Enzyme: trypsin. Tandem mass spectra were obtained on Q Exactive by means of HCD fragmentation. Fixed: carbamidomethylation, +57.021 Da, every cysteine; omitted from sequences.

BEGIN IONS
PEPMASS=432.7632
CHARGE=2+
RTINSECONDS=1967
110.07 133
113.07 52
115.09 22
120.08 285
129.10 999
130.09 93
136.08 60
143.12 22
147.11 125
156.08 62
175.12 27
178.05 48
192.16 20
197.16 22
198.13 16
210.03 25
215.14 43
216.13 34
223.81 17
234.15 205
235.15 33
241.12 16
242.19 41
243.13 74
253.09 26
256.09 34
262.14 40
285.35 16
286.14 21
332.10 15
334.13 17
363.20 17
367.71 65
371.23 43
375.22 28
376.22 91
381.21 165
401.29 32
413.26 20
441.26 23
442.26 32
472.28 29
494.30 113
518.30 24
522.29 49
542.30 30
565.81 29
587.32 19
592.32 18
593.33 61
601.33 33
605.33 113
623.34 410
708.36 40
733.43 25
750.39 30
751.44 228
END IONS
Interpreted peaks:
m/z 147.11: y1
m/z 234.15: y2
m/z 381.21: y3
m/z 494.30: y4
m/z 623.34: y5
m/z 751.44: y6
m/z 376.22: y6²⁺
m/z 242.19: b2
m/z 371.23: b3
m/z 129.10: y1-H2O
m/z 130.09: y1-NH3
m/z 216.13: y2-H2O
m/z 363.20: y3-H2O
m/z 605.33: y5-H2O
m/z 733.43: y6-H2O
m/z 367.71: y6-NH3²⁺
m/z 215.14: internal EL-CO
m/z 243.13: internal EL
m/z 518.30: internal KELF
m/z 120.08: immonium F
Interpretation: LKELFSK
Match confidence: probable
Modifications: none; Monoisotopic mass: 863.5117 Da; Error: +0.2 ppm; Share of listed intensity explained: 72%; Backbone bonds with an ion: 6 of 6; Residues whose order the peaks leave open: none